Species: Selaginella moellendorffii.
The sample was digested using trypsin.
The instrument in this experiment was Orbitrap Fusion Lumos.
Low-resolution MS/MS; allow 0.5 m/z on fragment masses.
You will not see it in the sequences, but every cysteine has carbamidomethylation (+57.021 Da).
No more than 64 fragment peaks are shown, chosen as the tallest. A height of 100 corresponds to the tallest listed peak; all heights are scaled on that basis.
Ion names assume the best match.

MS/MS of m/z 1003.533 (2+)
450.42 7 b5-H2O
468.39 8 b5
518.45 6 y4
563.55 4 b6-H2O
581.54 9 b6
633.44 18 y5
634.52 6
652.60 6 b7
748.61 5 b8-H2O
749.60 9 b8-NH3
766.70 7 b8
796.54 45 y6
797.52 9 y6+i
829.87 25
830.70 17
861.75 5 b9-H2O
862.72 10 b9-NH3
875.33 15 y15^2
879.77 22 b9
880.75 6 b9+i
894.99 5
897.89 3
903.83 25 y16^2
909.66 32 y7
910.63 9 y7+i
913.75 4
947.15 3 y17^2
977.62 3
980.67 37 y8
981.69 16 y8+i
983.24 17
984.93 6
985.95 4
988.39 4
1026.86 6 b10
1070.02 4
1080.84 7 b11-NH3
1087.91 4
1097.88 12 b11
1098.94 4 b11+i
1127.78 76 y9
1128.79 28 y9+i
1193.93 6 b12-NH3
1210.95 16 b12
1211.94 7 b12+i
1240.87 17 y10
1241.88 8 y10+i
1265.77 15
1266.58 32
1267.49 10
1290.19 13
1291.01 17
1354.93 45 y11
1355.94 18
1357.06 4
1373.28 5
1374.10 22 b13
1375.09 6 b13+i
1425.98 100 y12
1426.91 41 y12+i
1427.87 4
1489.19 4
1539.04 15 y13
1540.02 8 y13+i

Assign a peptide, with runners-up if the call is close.
ISGPLIANIFALYDENQK, 0.99

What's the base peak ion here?
The peak at m/z 1425.98 comes from y12, that is, the last 12 residues (ANIFALYDENQK), charge 1+.